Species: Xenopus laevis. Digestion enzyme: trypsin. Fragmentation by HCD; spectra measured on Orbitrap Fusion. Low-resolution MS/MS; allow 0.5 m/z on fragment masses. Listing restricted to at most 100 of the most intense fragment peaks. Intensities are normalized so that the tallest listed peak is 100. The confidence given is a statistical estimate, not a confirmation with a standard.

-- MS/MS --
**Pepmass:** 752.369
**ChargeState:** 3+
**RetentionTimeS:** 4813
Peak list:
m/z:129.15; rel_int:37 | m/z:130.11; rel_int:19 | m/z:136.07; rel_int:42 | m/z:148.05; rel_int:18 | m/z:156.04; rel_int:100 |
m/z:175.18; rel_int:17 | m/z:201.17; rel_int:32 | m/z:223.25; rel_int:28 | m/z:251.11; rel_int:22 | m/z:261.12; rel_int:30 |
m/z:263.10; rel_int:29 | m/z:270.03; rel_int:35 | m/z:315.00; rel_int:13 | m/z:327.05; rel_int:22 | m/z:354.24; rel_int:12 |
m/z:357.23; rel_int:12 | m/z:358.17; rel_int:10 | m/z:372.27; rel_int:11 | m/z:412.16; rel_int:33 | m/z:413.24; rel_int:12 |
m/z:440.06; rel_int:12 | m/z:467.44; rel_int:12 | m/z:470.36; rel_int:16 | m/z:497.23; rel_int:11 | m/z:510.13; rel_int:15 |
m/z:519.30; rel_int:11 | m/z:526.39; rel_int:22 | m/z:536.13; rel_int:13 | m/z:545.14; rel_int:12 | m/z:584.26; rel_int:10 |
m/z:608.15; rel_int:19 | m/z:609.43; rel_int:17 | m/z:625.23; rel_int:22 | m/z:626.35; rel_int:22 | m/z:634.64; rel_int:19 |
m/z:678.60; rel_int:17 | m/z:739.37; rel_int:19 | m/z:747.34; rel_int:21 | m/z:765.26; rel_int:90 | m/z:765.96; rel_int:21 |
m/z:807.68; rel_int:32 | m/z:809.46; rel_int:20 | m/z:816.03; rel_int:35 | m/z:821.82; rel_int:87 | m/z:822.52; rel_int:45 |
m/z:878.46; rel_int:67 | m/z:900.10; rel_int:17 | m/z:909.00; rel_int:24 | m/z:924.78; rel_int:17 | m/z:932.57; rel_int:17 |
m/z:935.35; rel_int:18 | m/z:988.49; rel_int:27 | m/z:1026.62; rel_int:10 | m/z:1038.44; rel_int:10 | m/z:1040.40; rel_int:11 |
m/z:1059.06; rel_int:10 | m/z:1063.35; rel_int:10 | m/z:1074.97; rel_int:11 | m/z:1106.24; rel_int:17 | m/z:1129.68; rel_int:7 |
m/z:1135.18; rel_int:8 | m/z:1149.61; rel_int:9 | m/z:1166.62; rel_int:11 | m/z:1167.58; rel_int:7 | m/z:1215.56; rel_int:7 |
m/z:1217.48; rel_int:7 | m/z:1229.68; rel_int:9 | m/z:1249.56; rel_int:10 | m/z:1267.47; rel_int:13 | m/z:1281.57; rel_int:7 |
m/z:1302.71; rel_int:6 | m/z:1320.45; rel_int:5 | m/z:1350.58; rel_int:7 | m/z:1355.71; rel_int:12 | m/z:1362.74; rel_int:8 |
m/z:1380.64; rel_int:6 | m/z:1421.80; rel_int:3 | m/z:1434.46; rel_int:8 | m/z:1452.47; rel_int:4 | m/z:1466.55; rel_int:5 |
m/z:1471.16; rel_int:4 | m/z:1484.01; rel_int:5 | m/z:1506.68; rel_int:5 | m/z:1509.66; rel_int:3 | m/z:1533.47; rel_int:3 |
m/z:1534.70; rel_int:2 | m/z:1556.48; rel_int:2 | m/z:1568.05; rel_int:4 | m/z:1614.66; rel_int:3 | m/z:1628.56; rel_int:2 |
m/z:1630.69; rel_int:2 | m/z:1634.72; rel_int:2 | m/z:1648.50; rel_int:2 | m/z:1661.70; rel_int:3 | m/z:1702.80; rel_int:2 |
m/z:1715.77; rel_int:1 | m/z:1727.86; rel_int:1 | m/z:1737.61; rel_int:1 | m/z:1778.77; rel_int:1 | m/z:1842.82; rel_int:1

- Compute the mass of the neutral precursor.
  2254.085 Da, i.e. (m/z − 1.00728) × 3.

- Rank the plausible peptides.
  GPDGLNAFESTDNQAIKDLLH
Conf.: 99%

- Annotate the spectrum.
  156.04: y1, 497.23: y4, 809.46: y7, 526.39: y9++, 1166.62: y10, 584.26: y10++, 1267.47: y11, 634.64: y11++, 270.03: b3, 327.05: b4, 440.06: b5, 988.49: b10, 545.14: b11++, 251.11: y2-H2O, 1249.56: y11-H2O, 412.16: a5, 536.13: b6-H2O or b11-H2O++, 608.15: b7-NH3 or y5-NH3, 625.23: b7 or y5, 816.03: y14++ or b16++, 1167.58: y10 M+1